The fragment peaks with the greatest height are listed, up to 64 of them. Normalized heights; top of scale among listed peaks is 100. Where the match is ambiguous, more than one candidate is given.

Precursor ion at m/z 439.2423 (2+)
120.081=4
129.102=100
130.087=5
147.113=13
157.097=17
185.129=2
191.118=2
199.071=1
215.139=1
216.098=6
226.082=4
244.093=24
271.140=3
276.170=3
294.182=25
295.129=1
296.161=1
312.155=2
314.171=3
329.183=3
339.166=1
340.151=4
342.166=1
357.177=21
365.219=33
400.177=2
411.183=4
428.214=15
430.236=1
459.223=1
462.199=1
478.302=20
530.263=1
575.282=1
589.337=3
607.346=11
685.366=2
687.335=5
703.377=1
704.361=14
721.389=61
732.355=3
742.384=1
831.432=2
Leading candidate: GVNEIAFK - confident, 99%
Molecular formula: C40H64N10O12
Calculated monoisotopic mass: 876.4705 Da
Mass error: -0.5 ppm
Intensity explained: 91%
Bonds covered: 6 of 7
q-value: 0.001
Order not shown by the fragments: G1-V2
Fragment ions: 120.081 immonium F | 129.102 a2 | 130.087 y1-NH3 | 147.113 y1 | 157.097 b2 | 185.129 internal IA | 216.098 internal NE-CO | 226.082 internal NE-H2O | 244.093 internal NE | 271.140 b3 | 276.170 y2-H2O | 294.182 y2 | 296.161 internal EIA-H2O | 314.171 internal EIA | 339.166 internal NEI-H2O | 357.177 internal NEI | 365.219 y3 | 428.214 internal NEIA | 430.236 parent-H2O 2+ | 478.302 y4 | 589.337 y5-H2O | 607.346 y5 | 703.377 y6-H2O | 704.361 y6-NH3 | 721.389 y6

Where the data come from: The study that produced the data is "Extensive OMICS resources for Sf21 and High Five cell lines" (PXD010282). Species listed for the study: Spodoptera frugiperda and Trichoplusia ni. Conditions of this sample: strain: High Five; material: cells; extract: tryptic peptides, high pH reversed-phase prefractionated; method: MaxQuant Andromeda peak list, HCD FTMS. Protein digestion was performed with trypsin. Where isotope peaks gave a fragment's charge, it was converted to its singly charged m/z.